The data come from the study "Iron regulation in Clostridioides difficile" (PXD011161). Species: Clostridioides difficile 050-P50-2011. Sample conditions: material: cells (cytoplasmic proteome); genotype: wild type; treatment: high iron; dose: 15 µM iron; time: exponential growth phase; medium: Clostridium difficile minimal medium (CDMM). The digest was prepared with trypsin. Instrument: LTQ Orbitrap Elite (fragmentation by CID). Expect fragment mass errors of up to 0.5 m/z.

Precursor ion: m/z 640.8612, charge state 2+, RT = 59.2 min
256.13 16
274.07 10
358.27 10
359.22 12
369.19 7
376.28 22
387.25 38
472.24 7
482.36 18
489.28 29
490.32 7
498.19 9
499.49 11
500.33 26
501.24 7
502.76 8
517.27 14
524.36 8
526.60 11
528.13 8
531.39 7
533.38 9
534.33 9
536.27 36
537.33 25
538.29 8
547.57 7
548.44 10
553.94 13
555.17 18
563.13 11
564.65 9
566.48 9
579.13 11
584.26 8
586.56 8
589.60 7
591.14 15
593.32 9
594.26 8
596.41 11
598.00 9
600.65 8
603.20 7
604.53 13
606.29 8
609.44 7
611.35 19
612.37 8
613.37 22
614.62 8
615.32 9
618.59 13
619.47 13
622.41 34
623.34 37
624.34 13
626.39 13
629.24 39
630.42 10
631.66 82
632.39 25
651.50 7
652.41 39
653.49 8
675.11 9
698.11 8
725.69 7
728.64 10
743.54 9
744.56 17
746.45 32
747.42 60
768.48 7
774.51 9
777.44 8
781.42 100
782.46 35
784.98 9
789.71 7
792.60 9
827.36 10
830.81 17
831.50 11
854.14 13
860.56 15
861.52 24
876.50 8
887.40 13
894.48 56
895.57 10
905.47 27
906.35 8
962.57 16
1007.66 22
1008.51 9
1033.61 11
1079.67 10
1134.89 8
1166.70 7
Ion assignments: y(3) +QTK = 376.28; y(4) +I = 489.28; y(5) +Y = 652.41; y(6) +E = 781.42; y(7) +I = 894.48; y(8) +L = 1007.66; y(9) 2+ +V = 553.94; b(3) +SSV = 274.07; b(4) +L = 387.25; b(5) +I = 500.33; b(6) +E = 629.24; b(8) +YI = 905.47; b(9) +Q = 1033.61; y(3)-H2O = 358.27; y(7)-H2O = 876.50; b(3)-H2O = 256.13; b(4)-H2O = 369.19; b(5)-H2O = 482.36; b(6)-H2O = 611.35; b(7)-H2O = 774.51; a(4) or y(3)-NH3 = 359.22; parent-H2O 2+ = 631.66; y(4) isotope = 490.32; b(5) isotope = 501.24; b(6)-H2O isotope = 612.37; b(6) isotope = 630.42; y(5) isotope = 653.49; y(6) isotope = 782.46; y(7) isotope = 895.57; b(8) isotope = 906.35; y(8) isotope = 1008.51
Peptide: SSVLIEYIQTK [0.99]
PTMs: none | Chemical formula: C58H97N13O19 | Monoisotopic mass: 1279.7024 Da | Bonds covered: 8 of 10 | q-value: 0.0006